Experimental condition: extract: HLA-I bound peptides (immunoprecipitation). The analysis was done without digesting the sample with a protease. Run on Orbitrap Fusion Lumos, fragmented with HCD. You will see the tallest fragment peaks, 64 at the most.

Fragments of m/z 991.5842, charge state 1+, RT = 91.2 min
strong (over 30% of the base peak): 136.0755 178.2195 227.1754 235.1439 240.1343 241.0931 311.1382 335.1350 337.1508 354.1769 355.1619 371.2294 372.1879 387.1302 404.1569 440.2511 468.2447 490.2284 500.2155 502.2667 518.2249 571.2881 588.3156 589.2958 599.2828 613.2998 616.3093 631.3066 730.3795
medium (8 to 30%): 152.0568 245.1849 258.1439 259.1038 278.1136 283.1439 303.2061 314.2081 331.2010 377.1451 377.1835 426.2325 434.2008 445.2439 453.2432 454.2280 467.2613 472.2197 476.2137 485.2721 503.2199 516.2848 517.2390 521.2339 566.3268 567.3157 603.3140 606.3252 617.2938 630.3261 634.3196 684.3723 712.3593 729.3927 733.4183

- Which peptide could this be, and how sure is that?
  VYNGSLLLI
Reliability: 99%

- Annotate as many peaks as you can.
  245.1849 [y2]; 377.1835 [b3]; 434.2008 [b4]; 521.2339 [b5]; 634.3196 [b6]; 227.1754 [y2-H2O]; 503.2199 [b5-H2O]; 616.3093 [b6-H2O]; 617.2938 [b6-NH3]; 729.3927 [b7-H2O]; 730.3795 [b7-NH3]; 235.1439 [a2]; 606.3252 [a6]; 136.0755 [imm(Y)]

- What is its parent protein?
  Semaphorin-4A (SEMA4A, Q9H3S1), residues 605 to 613.